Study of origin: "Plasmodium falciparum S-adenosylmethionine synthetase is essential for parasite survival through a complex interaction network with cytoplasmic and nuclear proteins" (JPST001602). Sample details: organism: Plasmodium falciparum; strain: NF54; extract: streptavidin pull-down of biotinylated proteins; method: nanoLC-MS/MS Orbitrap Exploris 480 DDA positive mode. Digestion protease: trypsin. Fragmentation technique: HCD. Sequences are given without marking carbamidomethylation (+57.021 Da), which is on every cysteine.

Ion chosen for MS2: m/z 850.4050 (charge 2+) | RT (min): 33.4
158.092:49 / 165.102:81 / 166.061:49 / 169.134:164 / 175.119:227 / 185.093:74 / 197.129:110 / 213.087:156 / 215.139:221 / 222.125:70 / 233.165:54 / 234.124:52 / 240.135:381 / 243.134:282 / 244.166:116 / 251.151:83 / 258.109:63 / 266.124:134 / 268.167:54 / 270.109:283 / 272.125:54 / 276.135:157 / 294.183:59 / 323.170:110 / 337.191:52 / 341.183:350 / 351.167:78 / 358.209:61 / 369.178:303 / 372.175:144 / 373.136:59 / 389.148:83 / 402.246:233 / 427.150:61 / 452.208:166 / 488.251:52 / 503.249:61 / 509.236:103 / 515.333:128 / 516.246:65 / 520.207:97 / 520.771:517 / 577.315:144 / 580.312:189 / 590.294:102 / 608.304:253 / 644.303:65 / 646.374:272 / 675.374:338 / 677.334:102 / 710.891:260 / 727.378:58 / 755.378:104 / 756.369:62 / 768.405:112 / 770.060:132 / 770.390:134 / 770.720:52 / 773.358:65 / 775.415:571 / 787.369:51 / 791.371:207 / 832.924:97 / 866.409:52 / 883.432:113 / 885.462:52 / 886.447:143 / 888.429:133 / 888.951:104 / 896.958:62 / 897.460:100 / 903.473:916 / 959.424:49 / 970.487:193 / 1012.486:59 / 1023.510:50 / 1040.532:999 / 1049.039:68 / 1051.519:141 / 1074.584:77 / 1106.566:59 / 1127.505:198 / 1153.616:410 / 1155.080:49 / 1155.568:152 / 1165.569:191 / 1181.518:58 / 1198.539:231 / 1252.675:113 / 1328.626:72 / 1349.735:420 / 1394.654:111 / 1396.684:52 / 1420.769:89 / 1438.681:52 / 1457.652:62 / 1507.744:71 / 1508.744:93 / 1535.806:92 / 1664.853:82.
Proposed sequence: LEEYNFLNSMTNPK
Probability correct: 0.99
PTMs: none; Chemical formula: C75H114N18O25S; Monoisotopic mass: 1698.7923 Da; Explained intensity: 15%; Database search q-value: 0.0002; Neutral mass: 1698.795 Da
Assignments:
* 244.166 = y2+
* 358.209 = y3+
* 590.294 = y5+
* 677.334 = y6+
* 791.371 = y7+
* 1051.519 = y9+
* 1165.569 = y10+
* 1328.626 = y11+
* 1457.652 = y12+
* 243.134 = b2+
* 372.175 = b3+
* 341.183 = y3-NH3+
* 773.358 = y7-H2O+
* 886.447 = y8-H2O+
* 215.139 = a2+